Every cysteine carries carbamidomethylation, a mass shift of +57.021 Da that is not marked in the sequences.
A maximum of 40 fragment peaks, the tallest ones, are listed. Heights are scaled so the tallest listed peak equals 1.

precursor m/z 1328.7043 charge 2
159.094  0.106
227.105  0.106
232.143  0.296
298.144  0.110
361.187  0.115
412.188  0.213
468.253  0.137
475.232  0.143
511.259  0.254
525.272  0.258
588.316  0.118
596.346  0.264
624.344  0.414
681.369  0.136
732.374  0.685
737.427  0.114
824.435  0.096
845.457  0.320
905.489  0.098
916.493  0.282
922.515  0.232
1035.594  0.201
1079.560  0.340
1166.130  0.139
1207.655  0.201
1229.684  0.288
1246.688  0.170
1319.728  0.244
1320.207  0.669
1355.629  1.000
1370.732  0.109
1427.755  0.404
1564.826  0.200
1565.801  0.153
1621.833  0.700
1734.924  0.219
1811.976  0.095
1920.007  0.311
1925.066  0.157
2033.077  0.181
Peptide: VPEANILGQIGHGYKYAIGSLNEGR (confidence 99%)
Calculated mass: 2655.3769 Da | Precursor mass error: +6.5 ppm | From protein: Short/branched chain specific acyl-CoA dehydrogenase, mitochondrial (ACADSB, P45954) | Neutral mass: 2655.394 Da | Residues whose order the peaks leave open: V1-E3, A4-N5, G8-Q9, G19-S20, G24-R25
Identified fragments:
mz,ion
1621.833,y15
732.374,y7
1320.207,precursor-NH3 2+
624.344,b6
1427.755,y13
1079.560,y10
845.457,y8
1920.007,y18
232.143,y2
1229.684,b12
916.493,y9
596.346,a6
525.272,internal-PEANI
511.259,b5
1319.728,precursor-H2O 2+
922.515,b9
1734.924,y16
412.188,internal-PEAN
1207.655,y11
1035.594,b10
1564.826,y14
2033.077,y19
1925.066,b18
475.232,y4
1166.130,y22 2+
588.316,y5
361.187,y3
737.427,b7
298.144,internal-PEA
1370.732,y12
227.105,internal-PE
905.489,b9-NH3
1811.976,b17

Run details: The sample material stems from Homo sapiens. Proteolytic enzyme: trypsin. Dissociation method: HCD.